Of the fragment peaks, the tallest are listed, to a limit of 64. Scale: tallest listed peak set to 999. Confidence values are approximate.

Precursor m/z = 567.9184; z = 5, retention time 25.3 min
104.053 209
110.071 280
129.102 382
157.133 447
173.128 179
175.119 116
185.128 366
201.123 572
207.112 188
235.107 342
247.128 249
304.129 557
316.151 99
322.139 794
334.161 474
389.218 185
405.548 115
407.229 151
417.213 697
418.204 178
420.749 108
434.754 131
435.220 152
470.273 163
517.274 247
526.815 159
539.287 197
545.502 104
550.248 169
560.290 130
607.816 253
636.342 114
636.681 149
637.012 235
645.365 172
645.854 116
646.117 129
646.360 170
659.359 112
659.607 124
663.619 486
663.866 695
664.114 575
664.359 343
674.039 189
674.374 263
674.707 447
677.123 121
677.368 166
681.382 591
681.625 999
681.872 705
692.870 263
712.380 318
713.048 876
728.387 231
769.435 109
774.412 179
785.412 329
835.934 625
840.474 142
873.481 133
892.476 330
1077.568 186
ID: IAALQRGDKVITNAGLHGFVEKVNER
P(correct): 99%
Other possibilities: none in contention
PTMs: none; Taxon: Akkermansia muciniphila
What each peak is:
104.053 209 ?
110.071 280 H immonium
129.102 382 ?
157.133 447 a2
173.128 179 ?
175.119 116 y1
185.128 366 b2
201.123 572 ?
207.112 188 ?
235.107 342 ?
247.128 249 ?
304.129 557 ?
316.151 99 ?
322.139 794 ?
334.161 474 ?
389.218 185 ?
405.548 115 y10³⁺
407.229 151 ?
417.213 697 ?
418.204 178 y3
420.749 108 ?
434.754 131 ?
435.220 152 ?
470.273 163 ?
517.274 247 y4
526.815 159 b10²⁺
539.287 197 y9²⁺
545.502 104 ?
550.248 169 ?
560.290 130 ?
607.816 253 y10²⁺
636.342 114 ?
636.681 149 ?
637.012 235 ?
645.365 172 y5
645.854 116 ?
646.117 129 ?
646.360 170 ?
659.359 112 ?
659.607 124 ?
663.619 486 ?
663.866 695 ?
664.114 575 ?
664.359 343 y11²⁺
674.039 189 ?
674.374 263 ?
674.707 447 ?
677.123 121 ?
677.368 166 ?
681.382 591 ?
681.625 999 ?
681.872 705 ?
692.870 263 y12²⁺
712.380 318 ?
713.048 876 ?
728.387 231 y13²⁺
769.435 109 ?
774.412 179 y6
785.412 329 y14²⁺
835.934 625 y15²⁺
840.474 142 ?
873.481 133 y7
892.476 330 y16²⁺
1077.568 186 y9

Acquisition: Sampled organism(s): Akkermansia muciniphila ATCC BAA-835. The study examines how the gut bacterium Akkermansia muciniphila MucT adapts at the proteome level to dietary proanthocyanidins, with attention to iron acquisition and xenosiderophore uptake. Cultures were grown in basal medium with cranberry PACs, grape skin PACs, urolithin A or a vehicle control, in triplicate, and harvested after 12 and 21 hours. Conditions of this sample: strain: MucT (ATCC BAA-835); material: cells; medium: basal medium; treatment: vehicle control; time: 21 h. The protein sample was treated with trypsin for digestion. MS instrument: Orbitrap Exploris 480 | fragmentation: HCD.